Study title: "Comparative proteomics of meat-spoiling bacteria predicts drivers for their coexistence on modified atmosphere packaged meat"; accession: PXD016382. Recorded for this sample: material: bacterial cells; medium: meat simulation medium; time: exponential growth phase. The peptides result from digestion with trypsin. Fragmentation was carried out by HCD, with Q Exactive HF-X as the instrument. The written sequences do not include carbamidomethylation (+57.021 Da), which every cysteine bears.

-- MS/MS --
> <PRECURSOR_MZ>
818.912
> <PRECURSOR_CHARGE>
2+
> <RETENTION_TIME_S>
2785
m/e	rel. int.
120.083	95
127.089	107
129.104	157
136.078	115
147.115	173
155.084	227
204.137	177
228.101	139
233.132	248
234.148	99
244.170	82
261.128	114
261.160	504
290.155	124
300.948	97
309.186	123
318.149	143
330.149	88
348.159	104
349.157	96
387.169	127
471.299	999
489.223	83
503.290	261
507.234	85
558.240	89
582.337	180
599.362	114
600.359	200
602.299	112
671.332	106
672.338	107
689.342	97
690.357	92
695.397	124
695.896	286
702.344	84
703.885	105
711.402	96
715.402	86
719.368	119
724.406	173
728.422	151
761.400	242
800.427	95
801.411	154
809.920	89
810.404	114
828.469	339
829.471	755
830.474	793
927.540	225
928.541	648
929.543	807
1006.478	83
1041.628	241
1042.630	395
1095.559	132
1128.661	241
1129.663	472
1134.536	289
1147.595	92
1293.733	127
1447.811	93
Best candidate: DDRPFEVFQPTASK - 90%
Chemical formula: C73H109N19O24 | Explained intensity: 14% | Backbone bonds with an ion: 7 of 13 | Precursor neutral mass: 1635.809 Da | Order not fixed by the main ion series: P4-F8, P10-A12
Fragment annotation: 120.083 = immonium F, 129.104 = y1-H2O, 147.115 = y1, 234.148 = y2, 387.169 = b3, 503.290 = y5, 702.344 = b12++, 703.885 = y12++, 761.400 = y13++, 810.404 = p-NH3++, 1006.478 = b8, 1134.536 = b9